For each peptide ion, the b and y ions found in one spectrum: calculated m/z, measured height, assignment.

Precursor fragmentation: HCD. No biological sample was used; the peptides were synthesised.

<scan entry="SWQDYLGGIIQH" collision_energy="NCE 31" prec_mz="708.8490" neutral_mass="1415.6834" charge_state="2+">
<masses>156.077 274.119 284.135 397.219 402.177 510.303 517.204 567.325 572.293 624.346 680.267 737.430 793.352 900.494 1015.521 1143.579</masses>
<heights>56 96 33 41 13 6 22 21 2 100 7 54 3 29 48 19</heights>
<ion>"y1" "b2" "y2" "y3" "b3" "y4" "b4" "y5" "y10 2+" "y6" "b5" "y7" "b6" "y8" "y9" "y10"</ion>
</scan>

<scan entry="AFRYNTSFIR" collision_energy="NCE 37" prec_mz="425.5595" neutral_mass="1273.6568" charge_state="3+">
<masses>175.119 188.111 218.139 219.113 288.203 375.214 435.271 522.303 528.783 538.277 602.317 623.351 652.320 737.394 753.368 900.457</masses>
<heights>100 1 3 8 66 33 96 73 13 11 16 14 29 5 4 6</heights>
<ion>"y1" "b3 2+" "y3 2+" "b2" "y2" "b3" "y3" "y4" "y8 2+" "b4" "y9 2+" "y5" "b5" "y6" "b6" "y7"</ion>
</scan>

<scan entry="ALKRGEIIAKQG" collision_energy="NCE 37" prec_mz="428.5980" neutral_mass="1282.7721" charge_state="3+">
<masses>185.128 204.098 235.166 258.661 313.223 328.198 332.193 384.740 403.230 441.282 469.325 476.801 486.285 516.314 526.346 540.848 550.333 606.875 629.398 655.389 768.473 881.557 952.594</masses>
<heights>24 60 3 2 8 36 35 24 37 28 8 5 2 12 5 2 12 2 2 89 100 32 15</heights>
<ion>"b2" "y2" "b4 2+" "y5 2+" "b3" "b6 2+" "y3" "b7 2+" "y4" "b8 2+" "b4" "b9 2+" "y9 2+" "y5" "b5" "b10 2+" "y10 2+" "y11 2+" "y6" "b6" "b7" "b8" "b9"</ion>
</scan>

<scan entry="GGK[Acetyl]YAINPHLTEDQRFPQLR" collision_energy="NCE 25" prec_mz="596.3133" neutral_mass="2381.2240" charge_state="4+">
<masses>115.050 285.156 448.219 472.775 513.939 519.256 530.288 546.290 584.304 621.999 632.340 645.333 645.678 700.032 701.875 719.852 756.734 770.405 818.931 875.953 932.495 968.013</masses>
<heights>2 48 4 41 6 4 1 14 15 19 2 5 47 100 6 2 7 3 20 8 3 2</heights>
<ion>"b2" "b3" "b4" "y7 2+" "y12 3+" "b5" "y8 2+" "y13 3+" "y14 3+" "y15 3+" "b6" "y10 2+" "y16 3+" "y17 3+" "y11 2+" "b13 2+" "y18 3+" "y12 2+" "y13 2+" "y14 2+" "y15 2+" "y16 2+"</ion>
</scan>

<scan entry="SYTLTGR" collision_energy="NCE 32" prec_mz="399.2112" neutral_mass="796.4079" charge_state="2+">
<masses>175.119 232.140 251.103 333.188 352.150 446.272 547.320 710.383</masses>
<heights>32 6 15 32 2 38 100 2</heights>
<ion>"y1" "y2" "b2" "y3" "b3" "y4" "y5" "y6"</ion>
</scan>

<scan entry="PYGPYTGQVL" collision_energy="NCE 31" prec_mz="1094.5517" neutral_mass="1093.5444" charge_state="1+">
<masses>261.123 318.145 578.261 679.309 736.330 777.414 834.436 864.389 963.457</masses>
<heights>40 85 59 47 22 39 34 100 61</heights>
<ion>"b2" "b3" "b5" "b6" "b7" "y7" "y8" "b8" "b9"</ion>
</scan>

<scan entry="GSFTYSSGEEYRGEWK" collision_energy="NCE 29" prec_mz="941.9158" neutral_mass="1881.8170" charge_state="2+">
<masses>147.113 292.129 333.192 393.177 556.240 664.299 675.357 745.831 796.355 838.421 869.889 913.405 967.463 1096.506 1153.527 1240.559 1327.591 1364.575 1490.655 1550.639 1591.702 1736.719</masses>
<heights>16 9 43 34 7 19 7 31 34 22 30 8 16 8 41 66 100 7 49 38 18 10</heights>
<ion>"y1" "b3" "y2" "b4" "b5" "y11 2+" "y5" "y12 2+" "y13 2+" "y6" "y14 2+" "y15 2+" "y7" "y8" "y9" "y10" "y11" "b12" "y12" "b14" "y13" "b15"</ion>
</scan>

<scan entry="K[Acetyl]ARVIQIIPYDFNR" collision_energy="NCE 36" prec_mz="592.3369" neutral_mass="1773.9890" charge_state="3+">
<masses>175.119 242.150 289.162 305.705 369.735 398.251 406.190 426.277 436.230 497.319 551.257 610.404 714.321 738.462 811.373 851.546 924.457 964.630 1037.542</masses>
<heights>7 1 2 4 24 2 7 1 24 7 11 21 14 59 100 42 4 6 2</heights>
<ion>"y1" "b2" "y2" "b5 2+" "b6 2+" "b3" "y6 2+" "b7 2+" "y3" "b4" "y4" "b5" "y5" "b6" "y6" "b7" "y7" "b8" "y8"</ion>
</scan>

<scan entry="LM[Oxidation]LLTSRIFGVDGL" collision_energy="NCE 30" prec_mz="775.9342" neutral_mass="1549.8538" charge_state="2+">
<masses>132.102 189.123 261.127 304.150 374.211 416.241 460.240 487.295 546.318 574.828 607.309 624.363 681.876 831.476 944.560 963.526 1064.573 1091.628 1148.650 1177.658 1247.718 1290.742 1362.745 1437.777</masses>
<heights>10 15 100 28 71 10 8 6 4 8 9 6 6 17 17 25 66 28 19 45 27 76 5 5</heights>
<ion>"y1" "y2" "b2" "y3" "b3" "b7 2+" "y5" "b4" "b9 2+" "b10 2+" "y6" "b11 2+" "b12 2+" "b7" "b8" "y9" "y10" "b9" "b10" "y11" "b11" "y12" "b12" "y13"</ion>
</scan>

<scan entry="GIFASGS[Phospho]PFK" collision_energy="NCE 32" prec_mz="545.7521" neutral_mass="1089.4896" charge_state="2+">
<masses>147.113 171.113 294.181 318.181 351.647 389.218 391.234 460.699 533.272 558.232 615.254 702.286 773.323 920.391</masses>
<heights>25 37 5 34 3 5 58 4 3 5 14 100 73 65</heights>
<ion>"y1" "b2" "y2" "b3" "y6 2+" "b4" "y3" "y8 2+" "b6" "y4" "y5" "y6" "y7" "y8"</ion>
</scan>

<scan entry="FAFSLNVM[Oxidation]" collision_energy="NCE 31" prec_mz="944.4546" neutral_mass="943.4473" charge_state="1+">
<masses>166.053 219.113 265.122 366.181 379.165 453.213 492.249 566.297 579.281 680.340 726.349 779.409</masses>
<heights>95 84 100 47 56 43 27 11 13 34 9 41</heights>
<ion>"y1" "b2" "y2" "b3" "y3" "b4" "y4" "b5" "y5" "b6" "y6" "b7"</ion>
</scan>

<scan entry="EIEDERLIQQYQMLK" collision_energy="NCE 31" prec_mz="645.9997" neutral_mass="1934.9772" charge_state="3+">
<masses>147.113 243.134 260.197 341.683 391.237 519.296 660.876 682.359 725.398 782.911 810.418 847.433 885.431 938.476 998.515 1164.645</masses>
<heights>40 17 19 2 15 12 10 27 48 46 27 100 4 23 4 4</heights>
<ion>"y1" "b2" "y2" "y5 2+" "y3" "y4" "y10 2+" "y5" "y11 2+" "y12 2+" "y6" "y13 2+" "b7" "y7" "b8" "y9"</ion>
</scan>

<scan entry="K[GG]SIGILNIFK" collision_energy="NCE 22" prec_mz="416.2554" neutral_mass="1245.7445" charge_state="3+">
<masses>147.113 261.158 294.181 317.700 330.177 374.242 402.753 407.265 443.261 500.283 521.308 613.367 634.392 726.451 747.476 804.498 840.494</masses>
<heights>8 6 22 20 18 10 10 14 21 63 75 71 100 8 14 71 8</heights>
<ion>"y1" "y4 2+" "y2" "y5 2+" "b2" "y6 2+" "y7 2+" "y3" "b3" "b4" "y4" "b5" "y5" "b6" "y6" "y7" "b7"</ion>
</scan>

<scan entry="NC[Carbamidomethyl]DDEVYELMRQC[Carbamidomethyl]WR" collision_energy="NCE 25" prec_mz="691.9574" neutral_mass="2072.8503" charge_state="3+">
<masses>275.081 390.108 468.718 525.260 589.781 671.313 720.847 785.369 842.882 900.396 980.411</masses>
<heights>19 2 2 5 10 39 26 15 30 100 10</heights>
<ion>"b2" "b3" "y6 2+" "y7 2+" "y8 2+" "y9 2+" "y10 2+" "y11 2+" "y12 2+" "y13 2+" "y14 2+"</ion>
</scan>